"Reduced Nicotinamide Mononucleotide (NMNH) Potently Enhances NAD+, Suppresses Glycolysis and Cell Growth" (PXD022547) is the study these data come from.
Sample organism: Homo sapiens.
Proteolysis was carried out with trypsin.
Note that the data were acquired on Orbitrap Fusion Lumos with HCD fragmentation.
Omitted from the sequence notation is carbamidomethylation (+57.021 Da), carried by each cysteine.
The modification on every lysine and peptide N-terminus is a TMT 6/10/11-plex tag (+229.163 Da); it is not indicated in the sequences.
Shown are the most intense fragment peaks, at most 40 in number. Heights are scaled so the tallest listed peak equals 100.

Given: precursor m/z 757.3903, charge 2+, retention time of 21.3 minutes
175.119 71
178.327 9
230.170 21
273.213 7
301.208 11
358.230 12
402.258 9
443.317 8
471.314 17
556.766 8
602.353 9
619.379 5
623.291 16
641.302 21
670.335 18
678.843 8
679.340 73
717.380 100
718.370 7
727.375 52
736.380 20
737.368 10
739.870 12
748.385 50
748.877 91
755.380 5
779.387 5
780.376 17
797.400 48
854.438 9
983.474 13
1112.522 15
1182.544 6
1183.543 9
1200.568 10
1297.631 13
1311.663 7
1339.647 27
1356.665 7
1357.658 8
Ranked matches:
  AGIMDHEEARR 99%
Modified residues: only the fixed ones | Theoretical neutral mass: 1512.7670 Da | Share of listed intensity explained: 62% | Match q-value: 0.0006 | Organism: Homo sapiens | Measured neutral mass: 1512.766 Da | Cleavage: one end was not made by the enzyme | Residues the ladder does not order: A9-R10
Interpreted peaks:
y1 +R 175.12
y3 +AR 402.26
y6 +HEE 797.40
b1 +A 301.21
b2 +G 358.23
b3 +I 471.31
b4 +M 602.35
b5 +D 717.38
b6 +H 854.44
b7 +E 983.47
b8 +E 1112.52
b8^2+ 556.77
b10^2+ +AR 670.34
y6-H2O 779.39
y6-NH3 780.38
a1 273.21
a3 443.32
p-H2O^2+ 748.39
p-NH3^2+ 748.88
whole tag 230.17